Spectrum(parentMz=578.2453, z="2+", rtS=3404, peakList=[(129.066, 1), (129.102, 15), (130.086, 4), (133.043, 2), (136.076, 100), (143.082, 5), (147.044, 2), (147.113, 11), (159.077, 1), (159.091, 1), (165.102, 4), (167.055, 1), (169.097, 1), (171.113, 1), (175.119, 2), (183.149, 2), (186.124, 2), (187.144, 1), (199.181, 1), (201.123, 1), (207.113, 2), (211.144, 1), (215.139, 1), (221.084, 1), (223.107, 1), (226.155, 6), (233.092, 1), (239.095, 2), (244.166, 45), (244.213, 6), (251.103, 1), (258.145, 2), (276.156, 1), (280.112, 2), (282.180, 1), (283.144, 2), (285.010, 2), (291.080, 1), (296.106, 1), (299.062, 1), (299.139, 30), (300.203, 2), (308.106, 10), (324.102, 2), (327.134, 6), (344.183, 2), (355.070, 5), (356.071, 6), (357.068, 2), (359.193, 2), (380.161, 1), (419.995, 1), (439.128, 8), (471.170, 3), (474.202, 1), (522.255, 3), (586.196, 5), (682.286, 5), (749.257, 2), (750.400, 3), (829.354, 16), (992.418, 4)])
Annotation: y1 +K at 147.113, y2 +P at 244.166, y3 +D at 359.193, y4 +Y at 522.255, y5 +C[Carbamidomethyl] at 682.286, y6 +F at 829.354, y7 +Y at 992.418, b2 +YY at 327.134, b3 +F at 474.202, y1-H2O at 129.102, y1-NH3 at 130.086, y2-H2O at 226.155, a2 at 299.139, internal-FC[Carbamidomethyl]-CO at 280.112, internal-C[Carbamidomethyl]Y-CO at 296.106, internal-FC[Carbamidomethyl] at 308.106, internal-C[Carbamidomethyl]Y at 324.102, internal-C[Carbamidomethyl]YD at 439.128, internal-YFC[Carbamidomethyl] at 471.170, internal-FC[Carbamidomethyl]YD at 586.196, immonium C(cam) at 133.043, immonium Y at 136.076
Rank 1: YYFC[Carbamidomethyl]YDPK
Certainty: confident
Alternative assignments: nothing close
Mods: carbamidomethylation on C4
Calculated monoisotopic mass: 1154.4743 Da
Cleavages seen: 7 of 7
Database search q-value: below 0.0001
From protein: Phosphoglucomutase/phosphomannomutase family protein (EHI_185280, C4M3Z6)
Protein positions: 466-473
Species: Entamoeba histolytica
Neutral mass: 1154.476 Da
Stretches of unproven order: none

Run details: Origin (species): Entamoeba histolytica HM-1:IMSS. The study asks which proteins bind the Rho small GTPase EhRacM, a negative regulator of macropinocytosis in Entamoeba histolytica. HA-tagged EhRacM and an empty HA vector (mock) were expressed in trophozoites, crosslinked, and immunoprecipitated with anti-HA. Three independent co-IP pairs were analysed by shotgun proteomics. The sample: strain: HM-1:IMSS; material: trophozoites; genotype: HA-EhRacM overexpression; treatment: DSP crosslinking; medium: BIS medium; extract: anti-HA co-immunoprecipitation eluate. Enzyme used for proteolysis: trypsin. Measured on Orbitrap Fusion Lumos.